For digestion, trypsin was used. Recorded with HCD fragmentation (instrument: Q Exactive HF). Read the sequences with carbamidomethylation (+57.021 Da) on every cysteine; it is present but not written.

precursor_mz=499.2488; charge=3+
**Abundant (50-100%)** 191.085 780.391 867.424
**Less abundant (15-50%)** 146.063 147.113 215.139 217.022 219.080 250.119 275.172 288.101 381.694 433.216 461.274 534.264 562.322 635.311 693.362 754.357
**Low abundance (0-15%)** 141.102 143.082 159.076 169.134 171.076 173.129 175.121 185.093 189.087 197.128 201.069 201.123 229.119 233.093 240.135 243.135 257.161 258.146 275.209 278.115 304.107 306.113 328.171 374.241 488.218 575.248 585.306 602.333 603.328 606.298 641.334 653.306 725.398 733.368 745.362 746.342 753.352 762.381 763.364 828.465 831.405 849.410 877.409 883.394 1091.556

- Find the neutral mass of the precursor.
  Neutral mass = 3 × (m/z − 1.00728) = 1494.725 Da.

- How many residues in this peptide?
  13 residues.

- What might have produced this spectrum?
  1. NYKPVMQTTGNSR [very high]

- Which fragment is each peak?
  y1 175.121, a2 250.119, b2 278.115, y4 433.216, y5 534.264, b5-NH3 585.306, b5 602.333, y6 635.311, b6 733.368, y7-H2O 745.362, y7-NH3 746.342, y7 763.364
Likely co-fragmented peptide: MSSMTSVQK [z=2] - y1 147.113, b2 219.080, y2 275.172, b3 306.113, y3 374.241, y4 461.274, y5 562.322, y6 693.362, y7 780.391, y8 867.424